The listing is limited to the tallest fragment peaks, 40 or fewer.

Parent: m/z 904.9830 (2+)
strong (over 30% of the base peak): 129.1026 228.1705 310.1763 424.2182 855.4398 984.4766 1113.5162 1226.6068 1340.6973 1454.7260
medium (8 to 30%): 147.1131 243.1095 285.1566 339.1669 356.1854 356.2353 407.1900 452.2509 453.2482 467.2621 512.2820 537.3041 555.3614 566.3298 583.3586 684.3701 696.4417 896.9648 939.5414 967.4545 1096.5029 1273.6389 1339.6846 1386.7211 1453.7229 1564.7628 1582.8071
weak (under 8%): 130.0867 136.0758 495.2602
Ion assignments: 147.1131 y1, 310.1763 y2, 424.2182 y3, 537.3041 y4, 684.3701 y5, 855.4398 y7, 984.4766 y8, 1113.5162 y9, 1226.6068 y10, 1339.6846 y11, 1453.7229 y12, 228.1705 b2, 356.2353 b3, 583.3586 b5, 696.4417 b6, 129.1026 y1-H2O, 130.0867 y1-NH3, 407.1900 y3-NH3, 967.4545 y8-NH3, 1096.5029 y9-NH3, 1564.7628 y13-NH3, 453.2482 b4-NH3, 566.3298 b5-NH3, 555.3614 a5, 243.1095 int QN, 136.0758 Imm-Y, 1454.7260 y12 isotope
Possible peptides: {"VKQNLLEEGNFINYK": "very strong"}
Modifications: none | Chemical formula: C82H129N21O25 | Precursor error: +2.5 ppm | Share of listed intensity explained: 82% | Bond coverage: 12 of 14 | Species: Sordaria macrospora | Neutral mass: 1807.951 Da | Order taken from the database: V1-K2, G9-N10

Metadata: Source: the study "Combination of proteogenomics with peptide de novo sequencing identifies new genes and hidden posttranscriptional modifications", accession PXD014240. Species sampled: Sordaria macrospora. Conditions of this sample: strain: R19027 (wild type); genotype: wild type; genome: PRJNA391581; material: mycelium; time: 7 days; medium: BMM liquid medium; method: trypsin digestion, pH 8. Proteins were digested with trypsin.